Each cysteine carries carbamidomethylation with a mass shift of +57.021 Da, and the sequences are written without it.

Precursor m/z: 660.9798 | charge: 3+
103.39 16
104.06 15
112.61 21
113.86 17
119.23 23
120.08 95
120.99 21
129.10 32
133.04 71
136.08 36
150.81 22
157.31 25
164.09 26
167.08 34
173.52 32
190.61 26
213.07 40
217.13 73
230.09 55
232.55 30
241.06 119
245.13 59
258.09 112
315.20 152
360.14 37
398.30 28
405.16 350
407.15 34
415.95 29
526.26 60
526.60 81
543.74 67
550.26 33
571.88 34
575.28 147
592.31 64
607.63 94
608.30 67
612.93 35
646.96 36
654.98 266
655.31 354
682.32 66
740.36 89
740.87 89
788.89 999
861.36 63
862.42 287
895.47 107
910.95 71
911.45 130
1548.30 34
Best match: CPFPSRPEN(deam)GFVNYPAK - 85%; or anything else - 15%
Backbone bonds with an ion: 7 of 16; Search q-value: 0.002; Protein's organism: Equus caballus; Precursor neutral mass: 1979.918 Da
Ions assigned:
120.08  imm(F)
129.10  y1-H2O+
133.04  a1+
136.08  imm(Y)
217.13  internal PF-CO
230.09  a2+
245.13  internal PF
258.09  b2+
315.20  y3+
405.16  b3+
526.26  y14+++
526.60  y14+++ isotope
543.74  b9++
575.28  y5-NH3+
592.31  y5+
607.63  y16+++
654.98  precursor-H2O+++
655.31  precursor-NH3+++
682.32  internal PSRPEN(deam)
740.36  y13++
740.87  y13++ isotope
788.89  y14++
862.42  y15++
895.47  y8+
910.95  y16++
911.45  y16++ isotope

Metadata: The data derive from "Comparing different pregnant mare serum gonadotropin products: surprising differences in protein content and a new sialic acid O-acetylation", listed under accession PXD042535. Source species: Equus caballus. 50 µg of each product digested by modified FASP (3K MWCO filter, DTT reduction, iodoacetamide alkylation) with trypsin or GluC for 16 h, C18 ZipTip desalting; LC-MS/MS on Q Exactive. Recorded for this sample: material: pregnant mare serum gonadotropin product; product: company C. The peptides result from digestion with trypsin. Analysis was carried out on Q Exactive.